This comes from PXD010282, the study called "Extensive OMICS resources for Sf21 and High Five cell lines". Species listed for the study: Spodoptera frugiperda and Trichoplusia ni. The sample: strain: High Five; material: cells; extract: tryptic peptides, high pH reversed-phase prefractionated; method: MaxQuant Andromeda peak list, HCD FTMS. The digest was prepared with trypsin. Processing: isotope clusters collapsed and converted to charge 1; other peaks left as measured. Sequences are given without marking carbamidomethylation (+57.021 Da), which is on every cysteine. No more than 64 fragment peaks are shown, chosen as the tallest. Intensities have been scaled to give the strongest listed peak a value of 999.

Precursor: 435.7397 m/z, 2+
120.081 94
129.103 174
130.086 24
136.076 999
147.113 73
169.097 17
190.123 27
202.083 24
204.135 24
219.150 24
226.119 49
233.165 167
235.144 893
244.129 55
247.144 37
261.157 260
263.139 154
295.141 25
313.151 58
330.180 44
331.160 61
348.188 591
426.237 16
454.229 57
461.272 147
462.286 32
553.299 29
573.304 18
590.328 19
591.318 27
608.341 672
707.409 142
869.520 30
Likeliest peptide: YVFISNK
Confidence: 0.99
PTMs: none | Formula: C42H63N9O11 | Matched intensity: 89% | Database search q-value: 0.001 | Organism: Trichoplusia ni | Precursor neutral mass: 869.465 Da | Stretches of unproven order: none
Identified fragments: y1 = 147.113; y2 = 261.157; y3 = 348.188; y4 = 461.272; y5 = 608.341; y6 = 707.409; b2 = 263.139; y1-H2O = 129.103; y1-NH3 = 130.086; y2-NH3 = 244.129; y3-H2O = 330.180; y3-NH3 = 331.160; y5-H2O = 590.328; y5-NH3 = 591.318; a2 = 235.144; int(SN) = 202.083; int(VF-CO) = 219.150; int(VF) = 247.144; Imm-F = 120.081; Imm-Y = 136.076